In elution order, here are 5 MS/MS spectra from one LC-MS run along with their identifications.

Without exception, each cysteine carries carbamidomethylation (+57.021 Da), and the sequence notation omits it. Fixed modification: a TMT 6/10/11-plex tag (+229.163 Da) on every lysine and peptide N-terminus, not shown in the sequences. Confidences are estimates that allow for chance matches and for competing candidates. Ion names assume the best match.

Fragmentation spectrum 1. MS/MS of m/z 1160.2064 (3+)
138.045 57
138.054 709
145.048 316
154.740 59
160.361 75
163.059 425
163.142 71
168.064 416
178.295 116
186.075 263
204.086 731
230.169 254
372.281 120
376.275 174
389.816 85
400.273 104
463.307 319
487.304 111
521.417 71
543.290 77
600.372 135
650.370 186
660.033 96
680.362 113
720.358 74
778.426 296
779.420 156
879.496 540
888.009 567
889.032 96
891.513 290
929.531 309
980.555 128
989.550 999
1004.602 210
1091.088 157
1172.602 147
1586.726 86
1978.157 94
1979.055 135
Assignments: {"oxonium HexNAc fragment": 138.054, "oxonium HexNAc-2H2O": 168.064, "oxonium HexNAc-H2O": 186.075, "oxonium HexNAc": 204.086, "cleaved tag": 230.169, "a2": 372.281, "y1": 376.275, "b2": 400.273, "y2": 463.307, "b3": 487.304, "y3": 600.372, "b4": 650.370, "Y1+++": 660.033, "b5": 778.426, "Y0++": 888.009, "b6": 891.513, "Y1++": 989.550, "b7": 1004.602, "Y2++": 1091.088}
Match: GISYQLIGN[+1702.5813]HSK with an M+1 precursor
Assignment confidence: 0.90
Next best: n/a
Chemical formula: C138[13C]8H239N21[15N]2O72; Share of listed intensity explained: 66%; Neutral mass: 3477.597 Da (M+1 peak)

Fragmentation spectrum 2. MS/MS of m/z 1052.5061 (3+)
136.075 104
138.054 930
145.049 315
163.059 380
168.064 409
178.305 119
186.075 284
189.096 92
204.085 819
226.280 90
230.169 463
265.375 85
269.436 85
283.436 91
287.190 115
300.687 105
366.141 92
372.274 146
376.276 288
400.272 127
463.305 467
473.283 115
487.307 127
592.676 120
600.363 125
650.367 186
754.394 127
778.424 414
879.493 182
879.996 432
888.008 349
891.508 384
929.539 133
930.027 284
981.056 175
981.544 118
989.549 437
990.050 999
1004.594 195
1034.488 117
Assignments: {"Imm-Y": 136.075, "oxonium HexNAc fragment": 138.054, "oxonium HexNAc-2H2O": 168.064, "oxonium HexNAc-H2O": 186.075, "oxonium HexNAc": 204.085, "cleaved tag": 230.169, "b1": 287.190, "y3++": 300.687, "oxonium HexHexNAc": 366.141, "y1": 376.276, "b2": 400.272, "y2": 463.305, "b3": 487.307, "y3": 600.363, "b4": 650.367, "y5-NH3": 754.394, "b5": 778.424, "Y0++": 888.008, "b6": 891.508, "Y1++": 989.549, "Y1++ isotope": 990.050, "b7": 1004.594}
Match: GISYQLIGN[+1378.4757]HSK with an M+2 precursor
Assignment confidence: 0.90
Next best: n/a
Chemical formula: C126[13C]8H219N21[15N]2O62; Share of listed intensity explained: 71%; Neutral mass: 3154.496 Da (M+2 peak)

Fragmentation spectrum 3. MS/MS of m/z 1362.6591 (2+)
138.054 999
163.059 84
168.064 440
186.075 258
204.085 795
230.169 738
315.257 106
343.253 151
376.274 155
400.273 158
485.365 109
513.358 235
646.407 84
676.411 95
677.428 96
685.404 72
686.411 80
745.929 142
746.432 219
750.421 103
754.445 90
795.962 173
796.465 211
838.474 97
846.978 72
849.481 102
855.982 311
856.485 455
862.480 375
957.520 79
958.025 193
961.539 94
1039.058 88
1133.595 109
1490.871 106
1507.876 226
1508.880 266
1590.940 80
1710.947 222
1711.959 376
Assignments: {"oxonium HexNAc fragment": 138.054, "oxonium HexNAc-2H2O": 168.064, "oxonium HexNAc-H2O": 186.075, "oxonium HexNAc": 204.085, "cleaved tag": 230.169, "a1": 315.257, "b1": 343.253, "y1": 376.274, "b2": 400.273, "a3": 485.365, "b3": 513.358, "y4": 646.407, "b4": 676.411, "Y0++": 754.445, "Y1++": 855.982, "Y1++ isotope": 856.485, "b6": 862.480, "Y2++": 957.520, "b7": 961.539, "Y0": 1507.876, "Y0 isotope": 1508.880, "Y1": 1710.947, "Y1 isotope": 1711.959}
Match: LGIYADVGN[+1216.4229]K
Assignment confidence: 0.90
Next best: n/a
Chemical formula: C109[13C]8H192N16[15N]2O54; Share of listed intensity explained: 77%; Neutral mass: 2723.304 Da

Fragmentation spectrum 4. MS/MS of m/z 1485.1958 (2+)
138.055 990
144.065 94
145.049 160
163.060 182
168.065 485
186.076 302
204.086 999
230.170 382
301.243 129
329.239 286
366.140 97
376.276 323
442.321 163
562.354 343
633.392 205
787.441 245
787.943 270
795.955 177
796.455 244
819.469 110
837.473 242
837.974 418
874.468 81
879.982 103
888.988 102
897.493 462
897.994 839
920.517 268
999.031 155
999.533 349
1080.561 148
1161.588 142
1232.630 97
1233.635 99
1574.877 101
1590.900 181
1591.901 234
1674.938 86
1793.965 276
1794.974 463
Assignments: {"oxonium HexNAc fragment": 138.055, "oxonium HexNAc fragment": 144.065, "oxonium HexNAc-2H2O": 168.065, "oxonium HexNAc-H2O": 186.076, "oxonium HexNAc": 204.086, "cleaved tag": 230.170, "a1": 301.243, "b1": 329.239, "oxonium HexHexNAc": 366.140, "y1": 376.276, "b2": 442.321, "y2": 562.354, "y3": 633.392, "Y0++": 795.955, "Y0++ isotope": 796.455, "y4": 819.469, "Y1++": 897.493, "Y1++ isotope": 897.994, "y5": 920.517, "Y2++": 999.031, "Y2++ isotope": 999.533, "Y0": 1590.900, "Y0 isotope": 1591.901, "Y1": 1793.965, "Y1 isotope": 1794.974}
Match: VIN[+1378.4757]DTWAWK
Assignment confidence: 0.90
Next best: n/a
Chemical formula: C122[13C]8H203N17[15N]2O58; Share of listed intensity explained: 78%; Neutral mass: 2968.377 Da

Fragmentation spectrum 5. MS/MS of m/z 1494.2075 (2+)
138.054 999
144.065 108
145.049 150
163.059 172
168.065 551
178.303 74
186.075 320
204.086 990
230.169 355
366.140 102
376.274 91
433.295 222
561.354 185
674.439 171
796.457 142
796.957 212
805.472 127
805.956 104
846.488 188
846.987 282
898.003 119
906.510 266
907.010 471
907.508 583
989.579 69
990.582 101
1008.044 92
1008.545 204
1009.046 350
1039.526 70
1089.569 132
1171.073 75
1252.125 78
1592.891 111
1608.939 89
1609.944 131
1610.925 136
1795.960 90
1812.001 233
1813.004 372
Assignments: {"oxonium HexNAc fragment": 138.054, "oxonium HexNAc fragment": 144.065, "oxonium HexNAc-2H2O": 168.065, "oxonium HexNAc-H2O": 186.075, "oxonium HexNAc": 204.086, "cleaved tag": 230.169, "oxonium HexHexNAc": 366.140, "y1": 376.274, "y2": 433.295, "y3": 561.354, "y4": 674.439, "Y1++": 906.510, "Y1++ isotope": 907.010, "Y1++ 2nd isotope": 907.508, "y7": 989.579, "Y2++": 1008.044, "Y2++ isotope": 1008.545, "Y2++ 2nd isotope": 1009.046, "Y0": 1608.939, "Y0 isotope": 1609.944, "Y1": 1812.001, "Y1 isotope": 1813.004}
Match: YN[+1378.4757]LSEVLQGK
Assignment confidence: 0.90
Next best: n/a
Chemical formula: C119[13C]8H209N17[15N]2O61; Share of listed intensity explained: 75%; Neutral mass: 2986.400 Da

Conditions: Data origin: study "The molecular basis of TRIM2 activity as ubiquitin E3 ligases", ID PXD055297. Species in the dataset: Homo sapiens and Mus musculus. Experimental condition: method: TMT isobaric labelling, high pH reversed-phase fractionation, nanoLC-MS/MS DDA; fraction: fraction 3. The protease here was trypsin. Fragmentation = HCD.